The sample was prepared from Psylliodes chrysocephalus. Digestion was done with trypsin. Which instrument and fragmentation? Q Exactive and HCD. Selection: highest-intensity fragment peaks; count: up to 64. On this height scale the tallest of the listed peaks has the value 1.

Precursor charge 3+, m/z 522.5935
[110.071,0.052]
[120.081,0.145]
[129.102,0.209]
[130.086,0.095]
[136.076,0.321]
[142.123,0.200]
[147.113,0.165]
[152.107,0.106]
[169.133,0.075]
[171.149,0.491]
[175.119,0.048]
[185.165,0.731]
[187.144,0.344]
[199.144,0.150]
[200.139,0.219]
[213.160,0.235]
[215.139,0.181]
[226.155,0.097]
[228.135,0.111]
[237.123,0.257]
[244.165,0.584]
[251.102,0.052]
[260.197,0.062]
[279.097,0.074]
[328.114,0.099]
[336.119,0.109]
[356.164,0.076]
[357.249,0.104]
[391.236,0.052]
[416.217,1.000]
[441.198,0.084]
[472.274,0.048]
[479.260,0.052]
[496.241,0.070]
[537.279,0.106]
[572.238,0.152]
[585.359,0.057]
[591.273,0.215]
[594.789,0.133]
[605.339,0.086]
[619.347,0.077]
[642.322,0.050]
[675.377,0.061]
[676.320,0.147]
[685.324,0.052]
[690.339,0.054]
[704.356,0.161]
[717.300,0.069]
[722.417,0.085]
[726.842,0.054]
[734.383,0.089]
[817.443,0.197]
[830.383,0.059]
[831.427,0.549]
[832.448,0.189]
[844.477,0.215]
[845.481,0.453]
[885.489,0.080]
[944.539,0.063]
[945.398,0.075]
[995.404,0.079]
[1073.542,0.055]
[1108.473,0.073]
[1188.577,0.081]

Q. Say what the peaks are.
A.
ion	m/z
y1	147.113
y2	244.165
y3	357.249
y4	472.274
y5	585.359
y6	722.417
y7	885.489
y9	1073.542
y9++	537.279
y10	1188.577
y10++	594.789
y11++	676.320
y12++	726.842
b2	215.139
y1-H2O	129.102
y1-NH3	130.086
y2-H2O	226.155
a2	187.144
internal-YDG	336.119
internal-HLDI	479.260
imm(H)	110.071
imm(Y)	136.076

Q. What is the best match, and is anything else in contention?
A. LTYDGMYHLDIPK
Estimated confidence: 0.99

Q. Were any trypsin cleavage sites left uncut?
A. Zero.